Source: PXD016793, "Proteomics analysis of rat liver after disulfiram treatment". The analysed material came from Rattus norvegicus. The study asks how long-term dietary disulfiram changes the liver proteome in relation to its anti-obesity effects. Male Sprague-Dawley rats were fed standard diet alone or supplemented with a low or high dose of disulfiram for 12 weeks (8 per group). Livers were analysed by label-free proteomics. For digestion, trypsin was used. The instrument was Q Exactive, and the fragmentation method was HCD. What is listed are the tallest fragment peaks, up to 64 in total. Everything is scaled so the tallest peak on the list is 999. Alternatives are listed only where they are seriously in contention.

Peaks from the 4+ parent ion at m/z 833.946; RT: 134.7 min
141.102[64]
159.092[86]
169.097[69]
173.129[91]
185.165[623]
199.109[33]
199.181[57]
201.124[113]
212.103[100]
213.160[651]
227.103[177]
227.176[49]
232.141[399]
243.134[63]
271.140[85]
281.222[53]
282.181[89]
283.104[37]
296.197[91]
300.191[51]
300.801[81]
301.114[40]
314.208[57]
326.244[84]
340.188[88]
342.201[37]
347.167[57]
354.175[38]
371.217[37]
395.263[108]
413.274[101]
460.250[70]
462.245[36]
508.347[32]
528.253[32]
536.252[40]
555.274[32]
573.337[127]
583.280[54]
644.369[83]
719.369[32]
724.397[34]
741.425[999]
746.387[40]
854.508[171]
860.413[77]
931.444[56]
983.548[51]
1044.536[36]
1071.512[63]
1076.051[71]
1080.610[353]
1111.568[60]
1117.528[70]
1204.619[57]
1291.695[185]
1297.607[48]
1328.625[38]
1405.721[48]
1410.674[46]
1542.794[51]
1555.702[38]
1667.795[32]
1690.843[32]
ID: VLLSLENGVWAPNLHFHNPNPEIPALLDGR (very strong)
Molecular formula: C153H234N42O42
Calculated monoisotopic mass: 3331.7466 Da
Source protein: Fatty acid synthase (Fasn, P12785)
Residues: 344-373
Taxon: Rattus norvegicus
Precursor neutral mass: 3331.755 Da
Identified fragments: 232.141 [y2 +GR], 347.167 [y3 +D], 460.250 [y4 +L], 573.337 [y5 +L], 644.369 [y6 +A], 741.425 [y7 +P], 371.217 [y7^2+], 854.508 [y8 +I], 983.548 [y9 +E], 1080.610 [y10 +P], 1291.695 [y12 +PN], 1405.721 [y13 +N], 1542.794 [y14 +H], 1076.051 [y19^2+], 1111.568 [y20^2+ +A], 1204.619 [y21^2+ +W], 213.160 [b2 +VL], 326.244 [b3 +L], 413.274 [b4 +S], 724.397 [y7-17], 395.263 [b4-18], 508.347 [b5-18], 185.165 [a2], 141.102 [int(AP-28)], 169.097 [int(AP)], 173.129 [int(LS-28)], 199.109 [int(PE-28)], 199.181 [int(LL-28)], 201.124 [int(LS)], 212.103 [int(PN)], 227.103 [int(PE)], 227.176 [int(LL)], 243.134 [int(LE)], 271.140 [int(NGV)], 282.181 [int(IPA)], 283.104 [int(ENG-18)], 296.197 [int(LLS-18)], 301.114 [int(ENG)], 314.208 [int(LLS)], 340.188 [int(PEI)], 342.201 [int(LLD)], 462.245 [int(PNLH)], 159.092 [immonium W]